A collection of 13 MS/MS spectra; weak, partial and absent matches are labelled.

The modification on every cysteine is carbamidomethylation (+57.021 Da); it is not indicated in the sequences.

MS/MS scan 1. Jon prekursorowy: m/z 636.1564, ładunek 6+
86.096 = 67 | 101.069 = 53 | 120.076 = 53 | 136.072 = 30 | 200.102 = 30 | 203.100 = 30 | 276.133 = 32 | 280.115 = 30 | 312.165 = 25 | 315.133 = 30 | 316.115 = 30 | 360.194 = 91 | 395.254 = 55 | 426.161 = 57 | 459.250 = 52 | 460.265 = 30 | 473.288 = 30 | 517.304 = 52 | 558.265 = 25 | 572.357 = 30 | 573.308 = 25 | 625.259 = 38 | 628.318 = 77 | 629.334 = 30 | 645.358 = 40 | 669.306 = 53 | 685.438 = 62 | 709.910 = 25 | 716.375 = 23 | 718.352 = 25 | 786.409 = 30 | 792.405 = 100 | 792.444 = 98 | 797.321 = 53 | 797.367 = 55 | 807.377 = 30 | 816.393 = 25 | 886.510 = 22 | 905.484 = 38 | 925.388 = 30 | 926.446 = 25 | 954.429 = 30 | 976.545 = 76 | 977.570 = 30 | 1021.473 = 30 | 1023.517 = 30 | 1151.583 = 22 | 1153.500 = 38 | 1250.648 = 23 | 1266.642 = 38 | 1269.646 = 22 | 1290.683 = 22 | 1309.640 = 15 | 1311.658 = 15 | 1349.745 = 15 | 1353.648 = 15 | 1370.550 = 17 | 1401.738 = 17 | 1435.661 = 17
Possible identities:
- M(ox)LVVLLQANRDPDAGIDEAQVEQDAQALFQAGELK	tentative
Labelled peaks: 792.444 y7; 360.194 b3; 628.318 y6-17; 976.545 y9; 86.096 imm L/I; 685.438 b6; 517.304 y5; 645.358 y6; 572.357 b5; 315.133 int(QDA); 316.115 int(DEA); 1151.583 y32^3+; 1290.683 y12; 1349.745 b12-17

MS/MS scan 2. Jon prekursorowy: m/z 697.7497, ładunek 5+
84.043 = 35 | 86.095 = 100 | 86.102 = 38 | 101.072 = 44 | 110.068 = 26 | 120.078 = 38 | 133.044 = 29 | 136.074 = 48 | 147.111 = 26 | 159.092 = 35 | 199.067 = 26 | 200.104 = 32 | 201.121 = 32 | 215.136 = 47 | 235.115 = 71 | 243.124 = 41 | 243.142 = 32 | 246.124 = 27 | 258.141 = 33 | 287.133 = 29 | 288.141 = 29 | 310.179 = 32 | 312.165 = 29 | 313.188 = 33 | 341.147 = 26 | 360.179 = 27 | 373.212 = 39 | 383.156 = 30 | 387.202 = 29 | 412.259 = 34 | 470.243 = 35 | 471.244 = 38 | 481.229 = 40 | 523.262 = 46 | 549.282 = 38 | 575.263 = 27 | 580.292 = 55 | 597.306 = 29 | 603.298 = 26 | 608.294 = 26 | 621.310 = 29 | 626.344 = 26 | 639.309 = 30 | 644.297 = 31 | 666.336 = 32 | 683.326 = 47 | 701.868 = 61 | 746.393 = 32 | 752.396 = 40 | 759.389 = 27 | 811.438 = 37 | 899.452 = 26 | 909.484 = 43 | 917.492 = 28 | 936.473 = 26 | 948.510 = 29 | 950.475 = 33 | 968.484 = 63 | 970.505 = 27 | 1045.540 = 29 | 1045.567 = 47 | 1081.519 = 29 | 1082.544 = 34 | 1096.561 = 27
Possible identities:
- IESSSASLANGHTLDLNCLVASQAPHTITWYK	fairly confident
Mods: only the fixed ones
Chemical formula: C152H238N42O50S
Species: Homo sapiens
Stretches of unproven order: I1-E2, S3-A6, S7-V20, S22-A24, T27-I28, T29-W30
Labelled peaks: 86.095 imm L/I; 701.868 y12^2+; 136.074 imm Y; 215.136 a2; 101.072 imm Q; 811.438 y6; 159.092 imm W; 666.336 y11^2+; 310.179 y2; 644.297 b7-18; 1045.540 y8; 597.306 y4; 948.510 y7; 287.133 int(ASQ); 133.044 imm C(cam); 1081.519 y30^3+; 575.263 b6; 110.068 imm H; 147.111 y1; 936.473 y16-17^2+

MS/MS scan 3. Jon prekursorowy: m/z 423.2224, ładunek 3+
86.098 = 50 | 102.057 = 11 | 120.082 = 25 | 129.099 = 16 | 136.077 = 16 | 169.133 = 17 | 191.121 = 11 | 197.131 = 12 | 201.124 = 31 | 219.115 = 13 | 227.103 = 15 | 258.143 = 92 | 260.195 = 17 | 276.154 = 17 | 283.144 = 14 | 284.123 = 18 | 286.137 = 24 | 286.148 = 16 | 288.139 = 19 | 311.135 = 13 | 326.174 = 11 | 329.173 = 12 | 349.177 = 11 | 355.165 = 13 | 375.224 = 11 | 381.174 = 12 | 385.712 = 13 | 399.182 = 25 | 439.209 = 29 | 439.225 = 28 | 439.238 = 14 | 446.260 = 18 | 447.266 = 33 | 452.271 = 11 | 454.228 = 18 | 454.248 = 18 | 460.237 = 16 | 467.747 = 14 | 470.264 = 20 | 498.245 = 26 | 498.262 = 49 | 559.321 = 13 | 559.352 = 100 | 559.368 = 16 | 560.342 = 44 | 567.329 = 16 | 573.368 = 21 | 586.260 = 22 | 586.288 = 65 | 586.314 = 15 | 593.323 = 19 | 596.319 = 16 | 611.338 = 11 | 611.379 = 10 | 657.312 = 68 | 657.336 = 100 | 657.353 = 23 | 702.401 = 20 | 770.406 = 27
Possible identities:
- ATEPVIAFYEK	confident
Mods: none
Chemical formula: C60H90N12O18
Species: Homo sapiens
Stretches of unproven order: A1-P4, E10-K11
Labelled peaks: 657.336 y5; 258.143 y2-18; 586.288 y4; 86.098 imm L/I; 498.262 b5; 439.225 y3; 770.406 y6; 399.182 b4; 120.082 imm F; 470.264 a5; 593.323 b6-18; 284.123 b3-18; 276.154 y2; 136.077 imm Y; 385.712 y6^2+; 381.174 b4-18; 611.338 b6

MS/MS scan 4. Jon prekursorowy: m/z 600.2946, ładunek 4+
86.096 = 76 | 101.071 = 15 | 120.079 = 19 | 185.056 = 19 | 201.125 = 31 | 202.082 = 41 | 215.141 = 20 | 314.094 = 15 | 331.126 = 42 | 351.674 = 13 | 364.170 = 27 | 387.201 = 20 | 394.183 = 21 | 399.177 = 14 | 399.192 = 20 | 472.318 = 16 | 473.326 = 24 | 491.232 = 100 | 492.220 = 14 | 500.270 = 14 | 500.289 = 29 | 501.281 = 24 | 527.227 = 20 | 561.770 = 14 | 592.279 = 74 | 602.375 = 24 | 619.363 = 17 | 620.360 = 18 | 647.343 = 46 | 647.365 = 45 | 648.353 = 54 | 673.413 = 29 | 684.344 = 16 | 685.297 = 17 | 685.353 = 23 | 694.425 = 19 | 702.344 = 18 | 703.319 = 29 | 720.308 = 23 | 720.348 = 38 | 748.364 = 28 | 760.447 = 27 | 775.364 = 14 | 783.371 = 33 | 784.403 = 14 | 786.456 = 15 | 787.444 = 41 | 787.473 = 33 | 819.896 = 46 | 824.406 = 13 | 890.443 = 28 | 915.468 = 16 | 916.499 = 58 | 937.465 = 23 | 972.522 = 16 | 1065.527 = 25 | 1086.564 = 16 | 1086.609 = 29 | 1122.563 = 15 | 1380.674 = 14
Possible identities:
- SNELGDVGVHCVLQGLQTPSCK	fairly confident
Mods: only the fixed ones
Chemical formula: C99H164N30O35S2
Species: Homo sapiens
Stretches of unproven order: S1-N2, L4-L13, S20-K22
Labelled peaks: 491.232 y4; 86.096 imm L/I; 592.279 y5; 331.126 b3; 202.082 b2; 720.348 y6; 783.371 b15^2+; 703.319 y6-17; 890.443 y8; 394.183 y3; 185.056 b2-17; 314.094 b3-17; 101.071 imm Q; 1380.674 b13

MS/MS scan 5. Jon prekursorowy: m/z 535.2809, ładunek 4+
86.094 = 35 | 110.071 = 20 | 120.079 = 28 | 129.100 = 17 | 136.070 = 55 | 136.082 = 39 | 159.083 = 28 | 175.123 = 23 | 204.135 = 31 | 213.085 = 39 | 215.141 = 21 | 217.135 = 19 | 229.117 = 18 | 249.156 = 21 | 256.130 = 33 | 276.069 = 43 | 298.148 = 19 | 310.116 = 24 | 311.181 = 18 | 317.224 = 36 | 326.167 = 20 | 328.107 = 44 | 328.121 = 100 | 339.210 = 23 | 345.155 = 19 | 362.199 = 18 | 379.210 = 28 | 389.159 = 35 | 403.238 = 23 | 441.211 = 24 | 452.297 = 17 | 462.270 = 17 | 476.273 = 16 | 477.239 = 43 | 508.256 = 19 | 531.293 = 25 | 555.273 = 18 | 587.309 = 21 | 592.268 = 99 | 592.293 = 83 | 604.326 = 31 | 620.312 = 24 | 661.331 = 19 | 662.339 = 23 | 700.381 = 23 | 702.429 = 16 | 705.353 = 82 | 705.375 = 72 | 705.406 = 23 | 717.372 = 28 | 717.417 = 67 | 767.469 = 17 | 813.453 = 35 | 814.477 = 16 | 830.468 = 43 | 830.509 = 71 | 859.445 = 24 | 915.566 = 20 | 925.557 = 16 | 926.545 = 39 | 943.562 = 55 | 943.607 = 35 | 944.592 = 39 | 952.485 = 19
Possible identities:
- QLHPQLLLPDDYLDCLGK	fairly confident
Mods: only the fixed ones
Chemical formula: C96H152N24O29S
Species: Homo sapiens
Stretches of unproven order: Q1-H3, P4-Q5, P9-Y12, D14-C15, G17-K18
Labelled peaks: 592.268 y5; 705.353 y6; 717.417 b6; 943.562 b8; 926.545 b8-17; 317.224 y3; 86.094 imm L/I; 813.453 b7-17; 204.135 y2; 604.326 b5; 379.210 b3; 717.372 b12^2+; 700.381 b6-17; 110.071 imm H; 925.557 b8-18

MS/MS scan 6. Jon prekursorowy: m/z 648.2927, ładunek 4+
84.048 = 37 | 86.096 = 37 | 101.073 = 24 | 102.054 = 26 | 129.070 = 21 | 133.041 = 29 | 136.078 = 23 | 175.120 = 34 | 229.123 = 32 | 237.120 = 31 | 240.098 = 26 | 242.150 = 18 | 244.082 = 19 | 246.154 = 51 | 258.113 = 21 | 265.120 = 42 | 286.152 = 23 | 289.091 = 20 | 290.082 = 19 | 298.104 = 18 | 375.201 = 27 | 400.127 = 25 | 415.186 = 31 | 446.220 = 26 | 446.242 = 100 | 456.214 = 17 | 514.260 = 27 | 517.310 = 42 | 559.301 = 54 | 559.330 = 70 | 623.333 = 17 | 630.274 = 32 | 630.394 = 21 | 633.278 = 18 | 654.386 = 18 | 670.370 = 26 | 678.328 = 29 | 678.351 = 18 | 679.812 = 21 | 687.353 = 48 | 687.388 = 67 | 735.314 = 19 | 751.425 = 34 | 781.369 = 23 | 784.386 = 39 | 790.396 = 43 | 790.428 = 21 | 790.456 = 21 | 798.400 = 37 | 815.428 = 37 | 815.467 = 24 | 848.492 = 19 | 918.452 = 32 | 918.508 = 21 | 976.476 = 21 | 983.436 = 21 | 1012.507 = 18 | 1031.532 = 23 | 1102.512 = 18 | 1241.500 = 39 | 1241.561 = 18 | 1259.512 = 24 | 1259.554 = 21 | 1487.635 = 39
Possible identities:
- EGECQQLREEVEQCQQLAEAR	confident
Mods: only the fixed ones
Chemical formula: C102H168N34O41S2
Species: Homo sapiens
Stretches of unproven order: E1-E10, Q13-C14
Labelled peaks: 446.242 y4; 559.330 y5; 687.388 y6; 246.154 y2; 1241.500 b10-18; 1487.635 b12; 86.096 imm L/I; 798.400 y7-17; 815.428 y7; 175.120 y1; 630.274 b10^2+; 375.201 y3; 102.054 a1; 1259.512 b10; 983.436 b8-18; 679.812 b11^2+; 735.314 b12-18^2+; 298.104 b3-18

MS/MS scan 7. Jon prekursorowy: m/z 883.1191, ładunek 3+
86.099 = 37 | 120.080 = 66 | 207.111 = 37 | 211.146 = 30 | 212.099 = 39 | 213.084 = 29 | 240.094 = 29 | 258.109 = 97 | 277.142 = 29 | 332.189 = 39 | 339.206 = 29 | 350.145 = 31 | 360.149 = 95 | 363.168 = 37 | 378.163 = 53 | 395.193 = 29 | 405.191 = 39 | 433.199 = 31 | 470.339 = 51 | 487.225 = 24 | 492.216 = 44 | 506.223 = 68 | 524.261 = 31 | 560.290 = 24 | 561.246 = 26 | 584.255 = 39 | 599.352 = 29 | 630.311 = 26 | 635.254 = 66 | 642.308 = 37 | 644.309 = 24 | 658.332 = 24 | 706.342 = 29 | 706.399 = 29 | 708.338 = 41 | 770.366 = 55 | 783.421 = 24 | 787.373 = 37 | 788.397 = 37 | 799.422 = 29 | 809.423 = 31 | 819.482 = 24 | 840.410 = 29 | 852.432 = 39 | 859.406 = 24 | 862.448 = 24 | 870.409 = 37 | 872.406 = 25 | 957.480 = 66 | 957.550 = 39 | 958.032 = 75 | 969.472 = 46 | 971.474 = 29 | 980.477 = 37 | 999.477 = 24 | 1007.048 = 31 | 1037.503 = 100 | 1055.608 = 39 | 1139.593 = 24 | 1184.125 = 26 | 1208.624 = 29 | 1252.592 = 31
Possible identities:
- (ac)-TSFQEVPLQTSNFAHVIFQNVAK	fairly confident
Mods: acetylation on the N-terminus
Chemical formula: C121H183N31O36
Species: Homo sapiens
Stretches of unproven order: T1-F3, V6-L8, Q9-A14, H15-V16, F18-K23
Labelled peaks: 360.149 b3-18; 506.223 b4; 120.080 imm F; 378.163 b3; 852.432 y15^2+; 1055.608 y9; 86.099 imm L/I; 363.168 int(SFQ); 1007.048 y18^2+; 706.399 y6; 213.084 b2-18; 971.474 b17^2+; 819.482 y7

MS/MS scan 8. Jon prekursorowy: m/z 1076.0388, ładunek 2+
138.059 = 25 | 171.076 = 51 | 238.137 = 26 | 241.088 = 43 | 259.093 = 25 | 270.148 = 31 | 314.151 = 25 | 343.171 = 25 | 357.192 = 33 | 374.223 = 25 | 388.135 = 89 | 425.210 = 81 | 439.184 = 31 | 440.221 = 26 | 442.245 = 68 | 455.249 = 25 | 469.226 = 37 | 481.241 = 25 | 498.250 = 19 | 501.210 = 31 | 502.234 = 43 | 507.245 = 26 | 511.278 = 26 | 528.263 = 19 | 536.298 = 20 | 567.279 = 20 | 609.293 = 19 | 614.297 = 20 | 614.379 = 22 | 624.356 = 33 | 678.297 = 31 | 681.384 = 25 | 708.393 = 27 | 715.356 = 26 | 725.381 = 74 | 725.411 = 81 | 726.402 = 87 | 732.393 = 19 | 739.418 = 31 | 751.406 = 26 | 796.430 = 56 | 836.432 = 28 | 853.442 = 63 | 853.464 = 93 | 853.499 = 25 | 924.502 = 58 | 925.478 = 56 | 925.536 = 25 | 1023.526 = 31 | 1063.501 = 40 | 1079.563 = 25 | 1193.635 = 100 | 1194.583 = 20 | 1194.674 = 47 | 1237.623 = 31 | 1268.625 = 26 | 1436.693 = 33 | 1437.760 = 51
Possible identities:
- (ac)-SEEIITPVYCTGVSAQVQK	fairly confident
Mods: acetylation on the N-terminus
Chemical formula: C93H151N23O33S
Species: Homo sapiens
Stretches of unproven order: S1-E2, P7-K19
Labelled peaks: 388.135 b3; 1436.693 y13; 501.210 b4; 715.356 b6; 259.093 b2; 614.297 b5

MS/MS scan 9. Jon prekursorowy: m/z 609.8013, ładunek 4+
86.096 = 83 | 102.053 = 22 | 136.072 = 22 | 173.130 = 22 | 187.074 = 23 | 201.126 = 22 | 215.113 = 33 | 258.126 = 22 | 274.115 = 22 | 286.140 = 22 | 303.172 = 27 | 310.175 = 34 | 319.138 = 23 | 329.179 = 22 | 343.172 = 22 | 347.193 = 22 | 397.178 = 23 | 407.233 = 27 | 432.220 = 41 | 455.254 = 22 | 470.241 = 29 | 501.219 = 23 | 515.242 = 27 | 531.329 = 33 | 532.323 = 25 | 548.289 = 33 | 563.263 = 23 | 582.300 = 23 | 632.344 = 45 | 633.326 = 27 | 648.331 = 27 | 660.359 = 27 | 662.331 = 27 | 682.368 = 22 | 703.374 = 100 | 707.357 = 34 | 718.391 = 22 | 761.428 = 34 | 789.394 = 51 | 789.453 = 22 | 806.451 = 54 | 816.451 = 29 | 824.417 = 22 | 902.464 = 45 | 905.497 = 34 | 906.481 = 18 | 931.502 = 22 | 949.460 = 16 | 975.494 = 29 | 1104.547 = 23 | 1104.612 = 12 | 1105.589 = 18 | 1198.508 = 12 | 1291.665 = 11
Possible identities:
- SLQADTTNTDTALTTLEEALAEK	fairly confident
Mods: none
Chemical formula: C101H170N26O43
Species: Homo sapiens
Stretches of unproven order: S1-L2, A4-D5, T6-L16, E18-L20, A21-K23
Labelled peaks: 86.096 imm L/I; 789.394 y7; 902.464 y17-17^2+; 515.242 b5; 660.359 y6; 102.053 imm E; 173.130 a2; 201.126 b2; 329.179 b3; 347.193 y3

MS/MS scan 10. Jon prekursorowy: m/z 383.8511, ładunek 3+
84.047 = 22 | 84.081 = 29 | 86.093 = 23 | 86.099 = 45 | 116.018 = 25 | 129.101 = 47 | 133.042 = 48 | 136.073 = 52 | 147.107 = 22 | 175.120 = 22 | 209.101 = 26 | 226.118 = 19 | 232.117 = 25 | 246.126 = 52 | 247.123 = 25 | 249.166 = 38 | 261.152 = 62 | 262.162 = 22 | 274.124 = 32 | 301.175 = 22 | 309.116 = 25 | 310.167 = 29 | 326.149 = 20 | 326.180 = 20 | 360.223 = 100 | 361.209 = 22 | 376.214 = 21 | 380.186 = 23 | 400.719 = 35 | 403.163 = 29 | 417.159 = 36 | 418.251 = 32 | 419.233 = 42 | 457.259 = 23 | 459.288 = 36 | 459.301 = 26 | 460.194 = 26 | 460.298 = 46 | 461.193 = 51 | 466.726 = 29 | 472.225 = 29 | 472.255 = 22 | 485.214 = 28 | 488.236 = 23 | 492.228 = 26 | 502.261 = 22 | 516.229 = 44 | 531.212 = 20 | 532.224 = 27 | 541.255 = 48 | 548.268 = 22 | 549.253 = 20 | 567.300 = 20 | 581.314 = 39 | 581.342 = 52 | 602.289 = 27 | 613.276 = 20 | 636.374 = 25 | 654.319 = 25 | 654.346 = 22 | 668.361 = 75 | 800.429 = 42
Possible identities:
- CLEGACVVNK	confident
Mods: only the fixed ones
Chemical formula: C46H80N14O16S2
Species: Homo sapiens
Stretches of unproven order: C1-L2, N9-K10
Labelled peaks: 360.223 y3; 261.152 y2; 246.126 a2; 133.042 a1; 129.101 y1-18; 86.099 imm L/I; 459.288 y4; 274.124 b2; 84.081 imm K-17; 310.167 y5^2+; 403.163 b3; 602.289 y5-17; 460.194 b4

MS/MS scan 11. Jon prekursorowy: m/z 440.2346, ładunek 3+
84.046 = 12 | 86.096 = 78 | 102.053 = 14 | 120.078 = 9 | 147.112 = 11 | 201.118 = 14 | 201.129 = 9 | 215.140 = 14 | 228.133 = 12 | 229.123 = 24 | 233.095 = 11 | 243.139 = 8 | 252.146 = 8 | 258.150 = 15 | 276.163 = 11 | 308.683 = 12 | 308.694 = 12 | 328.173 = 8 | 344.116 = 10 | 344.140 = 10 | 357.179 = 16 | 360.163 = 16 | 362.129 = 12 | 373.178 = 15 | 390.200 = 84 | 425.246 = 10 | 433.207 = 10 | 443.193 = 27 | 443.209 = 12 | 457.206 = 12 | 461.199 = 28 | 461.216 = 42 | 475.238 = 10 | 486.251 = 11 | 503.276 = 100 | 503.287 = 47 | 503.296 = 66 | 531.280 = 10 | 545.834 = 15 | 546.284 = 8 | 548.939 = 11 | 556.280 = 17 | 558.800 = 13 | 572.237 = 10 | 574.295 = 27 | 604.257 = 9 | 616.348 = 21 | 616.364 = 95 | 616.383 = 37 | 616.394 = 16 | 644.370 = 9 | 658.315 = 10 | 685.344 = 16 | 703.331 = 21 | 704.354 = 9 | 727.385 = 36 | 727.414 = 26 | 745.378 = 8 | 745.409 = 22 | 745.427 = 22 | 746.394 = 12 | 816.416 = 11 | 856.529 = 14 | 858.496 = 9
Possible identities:
- VEMTLEILNEK	confident
Mods: none
Chemical formula: C57H99N13O20S
Species: Homo sapiens
Stretches of unproven order: V1-M3, N9-E10
Labelled peaks: 616.364 y5; 390.200 y3; 86.096 imm L/I; 503.287 y4; 727.385 y6-18; 461.199 b4; 574.295 b5; 443.193 b4-18; 745.409 y6; 703.331 b6; 556.280 b5-18; 357.179 int(LNE); 360.163 b3; 373.178 y3-17; 215.140 int(TL); 102.053 imm E; 228.133 int(LN); 308.683 y5^2+; 233.095 int(MT); 147.112 y1; 486.251 y4-17; 816.416 b7; 858.496 y7; 243.139 y4-18^2+; 252.146 y4^2+

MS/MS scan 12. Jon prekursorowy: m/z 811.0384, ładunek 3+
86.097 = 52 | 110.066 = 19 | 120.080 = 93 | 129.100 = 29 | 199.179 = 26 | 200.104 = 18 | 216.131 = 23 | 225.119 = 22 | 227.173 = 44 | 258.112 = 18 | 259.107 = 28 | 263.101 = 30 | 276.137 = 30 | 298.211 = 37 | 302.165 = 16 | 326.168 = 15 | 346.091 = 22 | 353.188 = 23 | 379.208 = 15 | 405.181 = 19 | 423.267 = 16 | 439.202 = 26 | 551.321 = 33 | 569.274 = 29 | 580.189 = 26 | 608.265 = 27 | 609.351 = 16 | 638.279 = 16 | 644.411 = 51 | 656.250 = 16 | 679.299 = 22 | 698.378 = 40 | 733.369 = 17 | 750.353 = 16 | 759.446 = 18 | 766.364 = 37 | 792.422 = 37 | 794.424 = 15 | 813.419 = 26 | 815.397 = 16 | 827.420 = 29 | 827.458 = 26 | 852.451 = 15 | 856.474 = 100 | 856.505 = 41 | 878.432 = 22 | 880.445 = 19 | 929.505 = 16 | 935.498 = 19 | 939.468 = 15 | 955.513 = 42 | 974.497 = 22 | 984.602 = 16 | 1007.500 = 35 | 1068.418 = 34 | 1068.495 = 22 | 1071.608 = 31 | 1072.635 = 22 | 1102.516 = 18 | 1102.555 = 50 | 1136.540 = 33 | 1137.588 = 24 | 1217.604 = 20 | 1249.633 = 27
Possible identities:
- LLAYDDDFDFNFQEFQYLK	fairly confident
Mods: none
Chemical formula: C116H155N23O35
Species: Homo sapiens
Stretches of unproven order: Y4-N11, F12-Q13, Y17-K19
Labelled peaks: 120.080 imm F; 86.097 imm L/I; 1102.555 y8; 227.173 b2; 698.378 y5; 298.211 b3; 551.321 y4; 827.420 y6; 129.100 y1-18; 199.179 a2; 423.267 y3

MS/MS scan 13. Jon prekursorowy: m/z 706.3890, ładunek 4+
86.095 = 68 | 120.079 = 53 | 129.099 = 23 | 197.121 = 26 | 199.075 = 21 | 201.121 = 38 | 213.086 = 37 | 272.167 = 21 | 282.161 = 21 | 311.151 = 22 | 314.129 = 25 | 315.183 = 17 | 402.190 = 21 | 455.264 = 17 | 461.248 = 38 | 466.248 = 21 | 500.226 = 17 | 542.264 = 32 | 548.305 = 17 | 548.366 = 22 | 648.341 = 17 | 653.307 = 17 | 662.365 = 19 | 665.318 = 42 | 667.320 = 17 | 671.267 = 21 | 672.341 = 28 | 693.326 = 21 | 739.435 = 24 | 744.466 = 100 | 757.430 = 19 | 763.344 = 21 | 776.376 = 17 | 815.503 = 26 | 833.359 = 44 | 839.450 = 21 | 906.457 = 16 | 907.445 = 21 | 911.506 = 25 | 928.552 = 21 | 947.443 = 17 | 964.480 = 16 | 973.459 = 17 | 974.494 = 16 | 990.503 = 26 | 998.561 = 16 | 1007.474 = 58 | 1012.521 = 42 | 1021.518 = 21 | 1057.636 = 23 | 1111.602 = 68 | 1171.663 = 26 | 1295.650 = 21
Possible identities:
- KDPALLSSEAVLPDLTDELAPVFLLR	tentative
Labelled peaks: 744.466 y6; 86.095 imm L/I; 1111.602 b11; 120.079 imm F; 1012.521 b10; 815.503 y7; 1057.636 y9; 548.366 y4

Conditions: The sample is from Homo sapiens. Digestion of the proteins employed trypsin. Data were collected on TripleTOF 5600.